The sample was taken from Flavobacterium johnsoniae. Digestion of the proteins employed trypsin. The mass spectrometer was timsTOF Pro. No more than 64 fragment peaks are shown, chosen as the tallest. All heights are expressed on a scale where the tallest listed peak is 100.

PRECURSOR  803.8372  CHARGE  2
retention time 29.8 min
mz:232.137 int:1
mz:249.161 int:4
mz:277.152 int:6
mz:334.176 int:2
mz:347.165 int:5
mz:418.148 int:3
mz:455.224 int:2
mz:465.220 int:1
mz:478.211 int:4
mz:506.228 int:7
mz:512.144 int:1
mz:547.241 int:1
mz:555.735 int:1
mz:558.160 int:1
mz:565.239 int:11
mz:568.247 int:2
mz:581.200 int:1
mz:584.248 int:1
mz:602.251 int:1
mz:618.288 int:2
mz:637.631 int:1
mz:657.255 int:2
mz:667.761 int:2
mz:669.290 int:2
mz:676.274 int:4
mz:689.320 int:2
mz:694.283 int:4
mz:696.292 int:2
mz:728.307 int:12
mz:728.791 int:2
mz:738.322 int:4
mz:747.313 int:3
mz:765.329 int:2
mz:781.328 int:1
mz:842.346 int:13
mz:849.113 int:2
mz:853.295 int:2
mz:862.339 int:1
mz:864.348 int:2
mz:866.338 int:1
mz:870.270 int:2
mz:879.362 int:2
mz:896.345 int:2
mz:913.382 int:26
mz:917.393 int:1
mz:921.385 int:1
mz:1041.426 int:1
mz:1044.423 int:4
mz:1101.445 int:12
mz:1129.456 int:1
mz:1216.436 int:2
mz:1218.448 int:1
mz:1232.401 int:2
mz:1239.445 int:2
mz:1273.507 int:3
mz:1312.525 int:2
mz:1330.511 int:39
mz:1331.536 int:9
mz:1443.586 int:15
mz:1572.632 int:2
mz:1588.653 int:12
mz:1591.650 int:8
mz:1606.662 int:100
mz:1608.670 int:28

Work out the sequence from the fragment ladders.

The precursor m/z of 803.8372 at charge 2+ translates to a neutral mass of 1605.660 Da.

y ladder, starting at 19.018 for water plus a proton, read from the C-terminus:
y2 232.137: +213.119 = maybe G + R, or N + V; order not shown
y3 347.165: +115.028 = D
y4 478.211: +131.046 = M
y5 565.239: +87.028 = S
y6 728.307: +163.068 = Y
y7 842.346: +114.039 = N
y8 913.382: +71.036 = A
y9 1044.423: +131.041 = M
y10 1101.445: +57.022 = G
y12 1273.507: +172.062 = maybe D + G; order not shown
y13 1330.511: +57.004 = G
y14 1443.586: +113.075 = L/I
Last y -> MH+ (whole peptide): 163.08 = Y

Here is the b series, read from the N-terminus and starting from a proton (1.007):
b2 277.152: +276.145 = maybe L/I + Y; order not shown
b3 334.176: +57.024 = G
b5 506.228: +172.052 = maybe D + G; order not shown
b7 694.283: +188.055 = maybe G + M; order not shown
b8 765.329: +71.046 = A
b9 879.362: +114.033 = N
b11 1129.456: +250.094 = maybe S + Y; order not shown

What the steps support is YLG<gap 172.052>GMANYSMD<gap 213.119>; they leave the rest open. L stands for leucine or isoleucine, which have the same mass.

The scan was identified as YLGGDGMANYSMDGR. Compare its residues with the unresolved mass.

- GD: calculated 172.048, observed 172.052
- GR: calculated 213.123, observed 213.119
Its calculated mass is 1605.655 Da, and the precursor gives 1605.660.

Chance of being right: 0.99
Ions assigned: 232.137 is y2; 249.161 is a2; 277.152 is b2; 334.176 is b3; 347.165 is y3; 478.211 is y4; 506.228 is b5; 565.239 is y5; 657.255 is y13-17^2; 676.274 is b7-18; 694.283 is b7; 728.307 is y6; 747.313 is b8-18; 765.329 is b8; 842.346 is y7; 862.339 is b9-17; 879.362 is b9; 896.345 is y8-17; 913.382 is y8; 1044.423 is y9; 1101.445 is y10; 1129.456 is b11; 1273.507 is y12; 1312.525 is y13-18; 1330.511 is y13; 1443.586 is y14; 1606.662 is parent